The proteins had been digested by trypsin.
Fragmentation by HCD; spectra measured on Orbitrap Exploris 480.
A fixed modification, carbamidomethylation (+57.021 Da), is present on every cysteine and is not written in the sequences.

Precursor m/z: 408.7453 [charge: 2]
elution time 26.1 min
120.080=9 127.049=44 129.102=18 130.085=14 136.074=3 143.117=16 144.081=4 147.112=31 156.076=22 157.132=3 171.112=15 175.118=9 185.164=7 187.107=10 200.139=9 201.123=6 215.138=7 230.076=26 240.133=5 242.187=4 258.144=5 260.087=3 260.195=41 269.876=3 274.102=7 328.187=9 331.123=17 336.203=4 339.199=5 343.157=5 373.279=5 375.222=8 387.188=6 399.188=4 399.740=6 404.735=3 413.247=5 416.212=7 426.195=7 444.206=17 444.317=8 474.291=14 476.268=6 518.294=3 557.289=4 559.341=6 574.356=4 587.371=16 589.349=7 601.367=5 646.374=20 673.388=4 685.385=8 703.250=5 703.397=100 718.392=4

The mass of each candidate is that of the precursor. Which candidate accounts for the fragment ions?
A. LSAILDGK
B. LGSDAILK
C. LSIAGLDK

Answer: B
Matches among the b and y ions: 3 for A, 11 for B and 4 for C.

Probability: 0.99
Assigned peaks: 703.397: y7; 260.195: y2; 147.112: y1; 646.374: y6; 129.102: y1-H2O; 444.206: b5; 331.123: internal GSDA; 143.117: a2; 171.112: b2; 130.085: y1-NH3; 444.317: y4; 685.385: y7-H2O; 416.212: a5; 274.102: internal SDA; 426.195: b5-H2O; 559.341: y5; 387.188: internal SDAI; 399.740: prec-H2O^2+; 240.133: b3-H2O; 258.144: b3; 373.279: y3; 557.289: b6; 260.087: internal GSD